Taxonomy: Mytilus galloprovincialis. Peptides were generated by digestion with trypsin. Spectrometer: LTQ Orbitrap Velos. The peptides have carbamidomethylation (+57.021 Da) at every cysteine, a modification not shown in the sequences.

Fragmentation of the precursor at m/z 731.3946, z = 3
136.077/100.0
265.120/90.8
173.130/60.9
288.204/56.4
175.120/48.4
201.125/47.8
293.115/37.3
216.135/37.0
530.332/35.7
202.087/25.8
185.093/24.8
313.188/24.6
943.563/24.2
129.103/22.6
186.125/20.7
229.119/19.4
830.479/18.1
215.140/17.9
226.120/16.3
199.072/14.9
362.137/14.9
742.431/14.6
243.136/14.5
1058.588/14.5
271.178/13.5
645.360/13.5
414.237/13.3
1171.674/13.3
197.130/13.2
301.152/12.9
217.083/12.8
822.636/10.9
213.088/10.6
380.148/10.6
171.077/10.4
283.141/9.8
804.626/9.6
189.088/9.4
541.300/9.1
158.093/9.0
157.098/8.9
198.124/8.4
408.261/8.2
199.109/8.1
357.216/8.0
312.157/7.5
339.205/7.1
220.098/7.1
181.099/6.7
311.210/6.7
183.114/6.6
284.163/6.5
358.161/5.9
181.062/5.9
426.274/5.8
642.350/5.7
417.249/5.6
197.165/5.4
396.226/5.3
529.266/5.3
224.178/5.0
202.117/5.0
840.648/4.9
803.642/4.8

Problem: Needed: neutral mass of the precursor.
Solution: Evaluating 3 × (m/z − 1.00728) gives 2191.162 Da.

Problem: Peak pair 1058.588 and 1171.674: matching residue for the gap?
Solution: The distance between the peaks is 113.086, which fits the residue mass of leucine or isoleucine (L/I), 113.084.

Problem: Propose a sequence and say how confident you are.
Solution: YESLTDPSKLDLGKDLEIR 99%

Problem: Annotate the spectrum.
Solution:
mz,ion
175.120,y1
288.204,y2
417.249,y3
530.332,y4
645.360,y5
830.479,y7
943.563,y8
1058.588,y9
1171.674,y10
742.431,y13^2
293.115,b2
380.148,b3
158.093,y1-NH3
271.178,y2-NH3
362.137,b3-H2O
265.120,a2
157.098,int. PS-CO
173.130,int. SL-CO
183.114,int. SL-H2O
185.093,int. PS
186.125,int. GK
189.088,int. ES-CO
197.130,int. LT-H2O
198.124,int. SK-H2O
199.072,int. ES-H2O
201.125,int. SL
213.088,int. DP
215.140,int. LT
216.135,int. SK
217.083,int. ES
229.119,int. LD
243.136,int. LE
301.152,int. GKD
313.188,int. PSK
357.216,int. KLD
358.161,int. DLE
414.237,int. DLGK
426.274,int. PSKL
541.300,int. PSKLD
136.077,Imm-Y

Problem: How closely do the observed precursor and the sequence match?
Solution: Using the theoretical m/z of 731.3864, one obtains an error of +11.3 ppm.

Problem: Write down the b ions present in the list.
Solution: b2 and b3.

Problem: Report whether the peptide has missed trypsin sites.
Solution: Missed after K9 and K14; count 2.

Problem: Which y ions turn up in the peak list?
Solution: y1, y2, y3, y4, y5, y7, y8, y9, y10 and y13.